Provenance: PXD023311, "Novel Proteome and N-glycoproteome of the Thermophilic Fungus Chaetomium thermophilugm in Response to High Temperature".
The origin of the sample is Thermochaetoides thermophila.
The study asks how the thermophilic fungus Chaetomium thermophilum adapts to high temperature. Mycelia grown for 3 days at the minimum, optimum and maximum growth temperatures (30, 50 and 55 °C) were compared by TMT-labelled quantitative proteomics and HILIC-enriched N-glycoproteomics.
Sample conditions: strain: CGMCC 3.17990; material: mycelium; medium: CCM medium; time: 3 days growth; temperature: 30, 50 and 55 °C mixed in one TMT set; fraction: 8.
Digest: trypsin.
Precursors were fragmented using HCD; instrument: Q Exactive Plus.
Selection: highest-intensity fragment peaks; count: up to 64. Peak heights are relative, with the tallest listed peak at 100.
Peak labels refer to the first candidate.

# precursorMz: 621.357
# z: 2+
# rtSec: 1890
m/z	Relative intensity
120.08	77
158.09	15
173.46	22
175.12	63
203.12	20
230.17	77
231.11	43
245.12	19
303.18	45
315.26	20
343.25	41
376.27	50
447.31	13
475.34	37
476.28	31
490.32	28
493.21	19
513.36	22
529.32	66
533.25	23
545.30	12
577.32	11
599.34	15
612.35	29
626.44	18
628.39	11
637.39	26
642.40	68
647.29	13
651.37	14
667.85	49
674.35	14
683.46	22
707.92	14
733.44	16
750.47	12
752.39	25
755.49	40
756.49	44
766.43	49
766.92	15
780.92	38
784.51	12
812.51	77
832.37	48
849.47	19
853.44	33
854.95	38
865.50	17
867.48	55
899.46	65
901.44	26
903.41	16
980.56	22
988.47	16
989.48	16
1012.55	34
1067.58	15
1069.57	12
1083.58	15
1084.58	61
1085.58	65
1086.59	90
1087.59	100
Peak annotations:
* 175.12 = y1 +R
* 476.28 = y4 +TLS
* 752.39 = y6 +FE
* 899.46 = y7 +F
* 343.25 = b1 +(tmt)-L
* 490.32 = b2 +F
* 637.39 = b3 +F
* 766.43 = b4 +E
* 867.48 = b5 +T
* 980.56 = b6 +L
* 158.09 = y1-NH3
* 245.12 = y2-NH3
* 849.47 = b5-H2O
* 315.26 = a1
* 612.35 = precursor-H2O²⁺
* 120.08 = imm. F
* 230.17 = whole tag
Proposed sequence: (tmt)-LFFETLSR (99%)
Mods: a TMT 6/10/11-plex tag on the N-terminus
Elemental formula: C56[13C]4H93N12[15N]O15
Monoisotopic mass: 1240.7019 Da
Intensity explained: 31%
Bonds covered: 7 of 7
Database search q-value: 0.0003
Taxon: Chaetomium thermophilum